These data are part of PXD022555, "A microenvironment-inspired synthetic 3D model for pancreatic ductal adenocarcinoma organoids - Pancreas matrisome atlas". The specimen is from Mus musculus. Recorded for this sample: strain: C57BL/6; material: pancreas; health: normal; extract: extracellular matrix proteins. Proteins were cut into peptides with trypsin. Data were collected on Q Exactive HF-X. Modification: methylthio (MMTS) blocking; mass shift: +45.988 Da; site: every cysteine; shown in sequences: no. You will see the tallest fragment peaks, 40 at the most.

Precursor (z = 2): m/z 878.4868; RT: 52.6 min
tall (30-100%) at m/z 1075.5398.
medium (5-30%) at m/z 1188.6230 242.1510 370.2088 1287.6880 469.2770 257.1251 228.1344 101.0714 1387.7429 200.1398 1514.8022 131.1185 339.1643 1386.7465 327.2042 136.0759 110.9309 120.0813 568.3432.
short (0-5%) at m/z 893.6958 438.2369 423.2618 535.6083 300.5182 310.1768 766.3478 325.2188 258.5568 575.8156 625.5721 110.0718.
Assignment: LQQVVLPLVTVNQCR
Posterior probability: 0.90
Modified residues: only the fixed ones
Formula: C76H134N22O21S2
Calculated mass: 1754.9535 Da
Organism: Mus musculus
Neutral mass: 1754.959 Da
Residues the ladder does not order: L1-Q2, P7-V9, T10-R15
Annotated peaks: immonium Q = 101.07, internal-QV-CO = 200.14, internal-QV = 228.13, b2 = 242.15, internal-QQ = 257.13, internal-QVV = 327.20, b3 = 370.21, b4 = 469.28, b5 = 568.34, y6 = 766.35, y9 = 1075.54, y10 = 1188.62, y11 = 1287.69, y12 = 1386.75, y12 M+1 = 1387.74, y13 = 1514.80